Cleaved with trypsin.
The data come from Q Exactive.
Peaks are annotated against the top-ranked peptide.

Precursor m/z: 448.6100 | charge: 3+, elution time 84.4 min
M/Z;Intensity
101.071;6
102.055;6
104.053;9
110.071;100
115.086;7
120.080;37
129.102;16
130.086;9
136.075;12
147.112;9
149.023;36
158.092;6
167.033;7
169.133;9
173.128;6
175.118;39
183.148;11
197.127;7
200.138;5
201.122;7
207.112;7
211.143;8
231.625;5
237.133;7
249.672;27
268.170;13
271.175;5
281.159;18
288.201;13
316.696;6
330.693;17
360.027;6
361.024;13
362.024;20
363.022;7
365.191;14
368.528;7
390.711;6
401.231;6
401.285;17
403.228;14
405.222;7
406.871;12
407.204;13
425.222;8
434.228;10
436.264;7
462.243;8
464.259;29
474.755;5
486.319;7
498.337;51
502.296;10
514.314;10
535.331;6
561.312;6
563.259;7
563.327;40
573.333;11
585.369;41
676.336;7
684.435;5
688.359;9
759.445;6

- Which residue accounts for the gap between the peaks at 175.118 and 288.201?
  The gap is 113.083, which matches leucine or isoleucine (L/I), residue mass 113.084.

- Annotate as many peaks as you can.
  175.12 y1+ +R
288.20 y2+ +L
401.29 y3+ +I
498.34 y4+ +P
249.67 y4++
585.37 y5+ +S
684.44 y6+ +V
365.19 b4+
464.26 b5+ +V
563.33 b6+ +V
330.69 b7++ +P
759.45 b8+ +V
158.09 y1-NH3+
271.18 y2-NH3+
101.07 a2+
200.14 a3+
436.26 a5+
535.33 a6+
169.13 VP-CO internal
183.15 PI-CO internal
197.13 VP internal
211.14 PI internal
237.13 VH internal
110.07 immonium H

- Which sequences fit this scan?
  GAVHVVPVSPILR
Match probability: 0.99
Could also be: none in contention

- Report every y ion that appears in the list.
  y1, y2, y3, y4, y5 and y6.